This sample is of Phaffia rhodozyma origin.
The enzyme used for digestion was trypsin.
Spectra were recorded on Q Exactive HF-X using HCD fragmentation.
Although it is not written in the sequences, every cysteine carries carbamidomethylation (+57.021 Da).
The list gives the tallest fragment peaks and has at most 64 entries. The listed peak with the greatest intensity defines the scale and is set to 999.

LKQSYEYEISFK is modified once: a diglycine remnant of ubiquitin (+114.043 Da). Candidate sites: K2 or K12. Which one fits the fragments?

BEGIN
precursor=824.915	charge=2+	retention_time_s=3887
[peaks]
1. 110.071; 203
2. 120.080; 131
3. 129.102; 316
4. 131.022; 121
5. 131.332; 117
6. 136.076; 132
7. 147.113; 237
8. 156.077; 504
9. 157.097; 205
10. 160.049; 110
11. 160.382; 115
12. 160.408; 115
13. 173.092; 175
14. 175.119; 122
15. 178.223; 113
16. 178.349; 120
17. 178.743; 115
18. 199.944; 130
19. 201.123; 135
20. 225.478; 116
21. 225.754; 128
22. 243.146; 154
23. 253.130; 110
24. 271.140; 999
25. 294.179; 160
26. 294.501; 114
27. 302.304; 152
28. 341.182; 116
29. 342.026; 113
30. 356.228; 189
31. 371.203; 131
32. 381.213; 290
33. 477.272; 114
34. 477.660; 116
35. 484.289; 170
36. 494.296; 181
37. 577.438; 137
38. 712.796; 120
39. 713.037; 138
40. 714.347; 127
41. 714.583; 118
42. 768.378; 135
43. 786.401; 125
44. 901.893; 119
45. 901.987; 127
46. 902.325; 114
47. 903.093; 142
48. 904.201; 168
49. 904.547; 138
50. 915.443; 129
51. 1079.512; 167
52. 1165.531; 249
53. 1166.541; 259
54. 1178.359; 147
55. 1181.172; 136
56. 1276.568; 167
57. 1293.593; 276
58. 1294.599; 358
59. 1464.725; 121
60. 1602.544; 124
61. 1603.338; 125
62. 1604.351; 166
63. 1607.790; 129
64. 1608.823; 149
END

Localization to K2 is in line with y3+ at 381.213, y9+ at 1165.531 and y10+ at 1293.593; localization to K12 is not. site: K2 | peptide: LK(gg)QSYEYEISFK.

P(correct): 99%
Fragment matches:
ion	m/z
y1+	147.11
y2+	294.18
y3+	381.21
y4+	494.30
y6+	786.40
y7+	915.44
y9+	1165.53
y10+	1293.59
y11++	768.38
b2+	356.23
b3+	484.29
y1-H2O+	129.10
y4-NH3+	477.27
y10-NH3+	1276.57
F immonium	120.08
Y immonium	136.08
y9+ iso1	1166.54
y10+ iso1	1294.60